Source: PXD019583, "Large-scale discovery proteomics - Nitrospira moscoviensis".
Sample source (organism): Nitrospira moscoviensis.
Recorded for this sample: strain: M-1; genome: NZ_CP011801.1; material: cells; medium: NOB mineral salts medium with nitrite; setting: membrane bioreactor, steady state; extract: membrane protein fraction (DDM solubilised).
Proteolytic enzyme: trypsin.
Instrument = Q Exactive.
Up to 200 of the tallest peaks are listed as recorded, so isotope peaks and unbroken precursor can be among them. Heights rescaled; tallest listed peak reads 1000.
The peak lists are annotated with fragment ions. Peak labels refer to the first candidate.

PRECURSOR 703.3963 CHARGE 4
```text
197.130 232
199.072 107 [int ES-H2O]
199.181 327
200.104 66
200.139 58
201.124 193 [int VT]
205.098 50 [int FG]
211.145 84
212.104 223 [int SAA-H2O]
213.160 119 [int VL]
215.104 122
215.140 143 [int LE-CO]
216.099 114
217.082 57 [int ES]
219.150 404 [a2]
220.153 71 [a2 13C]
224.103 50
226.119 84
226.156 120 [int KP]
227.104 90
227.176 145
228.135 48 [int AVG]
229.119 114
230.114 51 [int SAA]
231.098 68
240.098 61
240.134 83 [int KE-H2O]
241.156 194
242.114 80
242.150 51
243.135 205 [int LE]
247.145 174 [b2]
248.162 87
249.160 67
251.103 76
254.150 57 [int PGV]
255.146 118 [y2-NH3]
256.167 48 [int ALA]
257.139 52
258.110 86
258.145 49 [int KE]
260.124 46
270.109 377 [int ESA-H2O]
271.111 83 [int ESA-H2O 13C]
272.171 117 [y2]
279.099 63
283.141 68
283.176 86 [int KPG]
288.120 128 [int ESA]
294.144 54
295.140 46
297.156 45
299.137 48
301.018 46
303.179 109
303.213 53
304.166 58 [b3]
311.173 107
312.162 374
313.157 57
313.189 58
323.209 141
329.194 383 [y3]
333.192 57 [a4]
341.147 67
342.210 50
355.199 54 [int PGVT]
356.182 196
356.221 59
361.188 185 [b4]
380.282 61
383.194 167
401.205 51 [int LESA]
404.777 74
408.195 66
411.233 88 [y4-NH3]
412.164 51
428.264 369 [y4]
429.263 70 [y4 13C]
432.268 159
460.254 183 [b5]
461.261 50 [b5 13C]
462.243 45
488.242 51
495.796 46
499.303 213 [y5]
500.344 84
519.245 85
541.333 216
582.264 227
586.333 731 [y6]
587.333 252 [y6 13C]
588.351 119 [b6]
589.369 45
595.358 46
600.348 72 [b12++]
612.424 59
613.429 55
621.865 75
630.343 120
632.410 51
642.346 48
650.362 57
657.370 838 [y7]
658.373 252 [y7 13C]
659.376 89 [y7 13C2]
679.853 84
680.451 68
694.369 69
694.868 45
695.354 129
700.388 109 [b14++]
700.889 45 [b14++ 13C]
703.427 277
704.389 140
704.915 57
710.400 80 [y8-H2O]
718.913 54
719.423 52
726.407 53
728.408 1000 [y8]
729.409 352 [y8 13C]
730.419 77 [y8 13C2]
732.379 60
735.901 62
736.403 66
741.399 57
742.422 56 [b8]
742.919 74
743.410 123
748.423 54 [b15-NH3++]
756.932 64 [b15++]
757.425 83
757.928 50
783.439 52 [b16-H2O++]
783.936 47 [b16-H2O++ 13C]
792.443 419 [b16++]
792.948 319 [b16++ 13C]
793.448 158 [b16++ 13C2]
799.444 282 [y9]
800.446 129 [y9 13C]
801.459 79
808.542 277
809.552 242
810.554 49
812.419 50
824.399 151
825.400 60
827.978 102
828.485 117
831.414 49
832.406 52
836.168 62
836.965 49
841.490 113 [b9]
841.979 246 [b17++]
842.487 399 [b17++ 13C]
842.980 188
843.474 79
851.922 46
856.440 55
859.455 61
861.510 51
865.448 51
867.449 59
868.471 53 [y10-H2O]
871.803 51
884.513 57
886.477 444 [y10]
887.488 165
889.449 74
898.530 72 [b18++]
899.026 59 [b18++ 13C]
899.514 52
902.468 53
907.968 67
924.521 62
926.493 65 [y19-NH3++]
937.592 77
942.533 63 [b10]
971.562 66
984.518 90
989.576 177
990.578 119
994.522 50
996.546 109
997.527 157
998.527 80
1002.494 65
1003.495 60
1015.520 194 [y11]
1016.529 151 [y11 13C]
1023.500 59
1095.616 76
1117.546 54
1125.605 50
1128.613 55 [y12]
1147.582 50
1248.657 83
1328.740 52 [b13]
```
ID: VFGGVKPGVTKEEALAVLESAAASAVGPR - secure, 99%
Formula: C125H208N34O39
Precursor mass error: +7.9 ppm
Matched intensity: 52%
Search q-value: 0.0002
Protein match: Multidrug efflux system protein (NITMOv2_0022, A0A0K2G680)
Residues: 799-827
Species: Nitrospira moscoviensis
Precursor neutral mass: 2809.556 Da